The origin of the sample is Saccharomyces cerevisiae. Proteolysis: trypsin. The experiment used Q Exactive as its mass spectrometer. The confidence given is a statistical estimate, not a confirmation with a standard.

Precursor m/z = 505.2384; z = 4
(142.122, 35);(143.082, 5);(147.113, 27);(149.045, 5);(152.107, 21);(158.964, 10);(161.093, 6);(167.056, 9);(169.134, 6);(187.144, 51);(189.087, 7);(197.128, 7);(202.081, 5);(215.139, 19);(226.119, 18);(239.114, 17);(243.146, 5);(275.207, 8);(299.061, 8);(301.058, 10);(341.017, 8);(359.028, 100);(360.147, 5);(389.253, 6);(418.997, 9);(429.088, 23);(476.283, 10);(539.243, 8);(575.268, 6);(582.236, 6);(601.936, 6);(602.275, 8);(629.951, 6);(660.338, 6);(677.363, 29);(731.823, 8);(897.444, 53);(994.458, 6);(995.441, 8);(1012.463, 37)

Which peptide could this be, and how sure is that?
LTSTHQSNHN[Deamidated]GYSNSNKK
Confidence: 0.98

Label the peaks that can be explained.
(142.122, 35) n/a;(143.082, 5) n/a;(147.113, 27) y_1;(149.045, 5) n/a;(152.107, 21) n/a;(158.964, 10) n/a;(161.093, 6) int. TS-CO;(167.056, 9) n/a;(169.134, 6) n/a;(187.144, 51) a_2;(189.087, 7) int. TS;(197.128, 7) b_2-H2O;(202.081, 5) int. SN;(215.139, 19) b_2;(226.119, 18) n/a;(239.114, 17) int. TH;(243.146, 5) int. NK;(275.207, 8) y_2;(299.061, 8) n/a;(301.058, 10) n/a;(341.017, 8) n/a;(359.028, 100) n/a;(360.147, 5) n/a;(389.253, 6) y_3;(418.997, 9) n/a;(429.088, 23) n/a;(476.283, 10) y_4;(539.243, 8) y_14+++;(575.268, 6) y_10++;(582.236, 6) n/a;(601.936, 6) y_16+++;(602.275, 8) y_16+++ isotope;(629.951, 6) n/a;(660.338, 6) y_6-NH3;(677.363, 29) y_6;(731.823, 8) n/a;(897.444, 53) y_8;(994.458, 6) y_9-H2O;(995.441, 8) y_9-NH3;(1012.463, 37) y_9